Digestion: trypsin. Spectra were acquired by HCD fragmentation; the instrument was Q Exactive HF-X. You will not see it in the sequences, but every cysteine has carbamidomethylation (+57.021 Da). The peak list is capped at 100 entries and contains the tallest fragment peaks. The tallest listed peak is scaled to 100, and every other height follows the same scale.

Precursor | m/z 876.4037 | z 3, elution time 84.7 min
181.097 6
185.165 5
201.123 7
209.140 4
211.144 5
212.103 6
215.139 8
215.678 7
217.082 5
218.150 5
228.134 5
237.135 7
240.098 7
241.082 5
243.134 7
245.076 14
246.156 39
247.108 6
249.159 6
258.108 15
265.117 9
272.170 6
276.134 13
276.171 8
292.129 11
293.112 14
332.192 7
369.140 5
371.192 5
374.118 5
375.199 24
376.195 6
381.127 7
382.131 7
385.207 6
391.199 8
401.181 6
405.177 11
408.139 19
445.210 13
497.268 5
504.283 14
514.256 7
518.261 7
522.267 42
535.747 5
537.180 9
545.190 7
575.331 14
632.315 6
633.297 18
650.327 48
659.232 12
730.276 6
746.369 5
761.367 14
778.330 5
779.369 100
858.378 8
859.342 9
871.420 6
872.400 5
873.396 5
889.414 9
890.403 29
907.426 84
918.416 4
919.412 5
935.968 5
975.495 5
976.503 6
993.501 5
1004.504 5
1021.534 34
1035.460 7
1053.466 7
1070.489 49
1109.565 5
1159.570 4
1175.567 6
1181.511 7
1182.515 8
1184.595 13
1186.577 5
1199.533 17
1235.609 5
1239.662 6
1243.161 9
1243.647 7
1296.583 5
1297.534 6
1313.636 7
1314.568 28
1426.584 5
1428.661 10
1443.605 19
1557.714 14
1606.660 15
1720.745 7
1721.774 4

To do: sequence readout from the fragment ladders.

For precursor m/z 876.4037 and charge 3+: neutral mass 2626.189 Da.

The y ions, taken from the C-terminus, build up from water plus a proton (19.018):
y2 246.156: +227.138 = a gap consistent with A + R, or L/I + N, or Q + V
y3 375.199: +129.043 = E
y4 522.267: +147.068 = F
y5 650.327: +128.060 = Q
y6 779.369: +129.042 = E
y7 907.426: +128.057 = Q
y8 1070.489: +163.063 = Y
y9 1199.533: +129.044 = E
y10 1314.568: +115.035 = D
y11 1443.605: +129.037 = E
y12 1606.660: +163.055 = Y
MH+ - last y ion: 1020.54 = residues left unassigned

We read the b series from the N-terminus, starting from a proton (1.007):
b2 276.171: +275.164 = a gap consistent with F + K
b3 391.199: +115.028 = D
b4 504.283: +113.084 = L/I
b 1021.534: +517.251 = residues left unassigned
b 1184.595: +163.061 = Y
b 1313.636: +129.041 = E
b 1428.661: +115.025 = D
b 1557.714: +129.053 = E

What the steps support is <gap 275.164>DL<gap 517.251>YEDEYQEQFE<gap 227.138>; they leave the rest open. L is written for L/I.

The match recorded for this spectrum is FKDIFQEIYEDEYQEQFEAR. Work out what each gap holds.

275.164 = FK (calculated 275.163)
517.251 = FQEI (calculated 517.254)
227.138 = AR (calculated 227.138)
Calculated mass 2626.186 Da; observed 2626.189 Da.

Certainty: 99%
Interpreted peaks: 246.16 -> y2, 375.20 -> y3, 522.27 -> y4, 650.33 -> y5, 779.37 -> y6, 907.43 -> y7, 1070.49 -> y8, 535.75 -> y8++, 1199.53 -> y9, 1314.57 -> y10, 1443.61 -> y11, 1606.66 -> y12, 276.17 -> b2, 391.20 -> b3, 504.28 -> b4, 1021.53 -> b8, 1184.60 -> b9, 1313.64 -> b10, 1428.66 -> b11, 1557.71 -> b12, 1720.75 -> b13, 1053.47 -> b16++, 632.32 -> y5-H2O, 633.30 -> y5-NH3, 761.37 -> y6-H2O, 889.41 -> y7-H2O, 890.40 -> y7-NH3, 445.21 -> y7-H2O++, 1181.51 -> y9-H2O, 1182.52 -> y9-NH3, 1297.53 -> y10-NH3, 1426.58 -> y11-NH3, 1004.50 -> b8-NH3, 215.14 -> internal-EI-CO, 217.08 -> internal-ED-CO, 240.10 -> internal-QE-H2O, 243.13 -> internal-EI, 245.08 -> internal-ED, 258.11 -> internal-QE, 265.12 -> internal-YE-CO, 276.13 -> internal-FQ, 292.13 -> internal-YQ, 293.11 -> internal-YE, 371.19 -> internal-QEI, 374.12 -> internal-EDE, 405.18 -> internal-FQE, 408.14 -> internal-YED, 518.26 -> internal-IFQE, 537.18 -> internal-YEDE